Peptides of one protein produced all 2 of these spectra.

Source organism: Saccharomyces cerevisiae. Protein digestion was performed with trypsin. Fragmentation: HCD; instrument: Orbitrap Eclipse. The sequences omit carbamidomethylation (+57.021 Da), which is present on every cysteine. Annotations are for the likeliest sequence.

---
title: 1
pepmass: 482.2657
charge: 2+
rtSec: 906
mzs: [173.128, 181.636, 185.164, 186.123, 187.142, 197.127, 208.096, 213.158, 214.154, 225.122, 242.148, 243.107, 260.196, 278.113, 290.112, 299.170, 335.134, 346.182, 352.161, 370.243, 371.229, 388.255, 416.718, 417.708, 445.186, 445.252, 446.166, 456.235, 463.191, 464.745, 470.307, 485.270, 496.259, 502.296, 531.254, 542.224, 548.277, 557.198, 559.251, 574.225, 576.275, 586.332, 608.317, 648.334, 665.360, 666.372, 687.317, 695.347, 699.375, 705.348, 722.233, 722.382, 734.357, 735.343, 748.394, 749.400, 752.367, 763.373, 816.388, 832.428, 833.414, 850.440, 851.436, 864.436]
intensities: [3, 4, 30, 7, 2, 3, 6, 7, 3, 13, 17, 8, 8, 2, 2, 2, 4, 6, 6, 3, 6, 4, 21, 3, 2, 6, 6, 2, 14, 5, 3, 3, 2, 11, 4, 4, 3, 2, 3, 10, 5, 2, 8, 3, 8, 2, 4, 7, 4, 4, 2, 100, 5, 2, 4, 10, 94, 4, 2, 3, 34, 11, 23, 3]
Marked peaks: 260.196 -> y2; 388.255 -> y3; 502.296 -> y4; 665.360 -> y5; 722.382 -> y6; 850.440 -> y7; 242.148 -> b2; 299.170 -> b3; 576.275 -> b5; 370.243 -> y3-H2O; 371.229 -> y3-NH3; 485.270 -> y4-NH3; 648.334 -> y5-NH3; 705.348 -> y6-NH3; 833.414 -> y7-NH3; 225.122 -> b2-NH3; 559.251 -> b5-NH3; 214.154 -> a2; 548.277 -> a5; 243.107 -> NQ internal; 278.113 -> YN internal; 335.134 -> GYN internal; 463.191 -> QGYN internal
Candidate sequences:
1. LQGYNQIK (0.99)

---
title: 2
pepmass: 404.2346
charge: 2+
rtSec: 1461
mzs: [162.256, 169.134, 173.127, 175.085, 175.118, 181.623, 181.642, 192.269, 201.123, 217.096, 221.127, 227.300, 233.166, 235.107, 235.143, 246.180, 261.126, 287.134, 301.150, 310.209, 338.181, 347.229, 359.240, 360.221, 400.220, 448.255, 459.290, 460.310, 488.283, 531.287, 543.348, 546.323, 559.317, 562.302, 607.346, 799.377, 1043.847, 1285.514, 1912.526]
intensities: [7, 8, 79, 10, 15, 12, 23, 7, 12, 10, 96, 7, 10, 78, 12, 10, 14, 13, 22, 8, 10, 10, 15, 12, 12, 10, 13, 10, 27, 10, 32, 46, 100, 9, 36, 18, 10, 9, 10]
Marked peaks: 246.180 -> y2; 347.229 -> y3; 460.310 -> y4; 607.346 -> y5; 201.123 -> b2; 543.348 -> y5-CH4SO; 173.127 -> a2
Candidate sequences:
1. SLM(ox)LTVK (0.98)

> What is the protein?
Oxysterol-binding protein homolog 4 (KES1, P35844).

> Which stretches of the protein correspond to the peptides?
LQGYNQIK (161-168), SLMLTVK (174-180).

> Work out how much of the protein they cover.
15 of 434 residues; coverage 3%.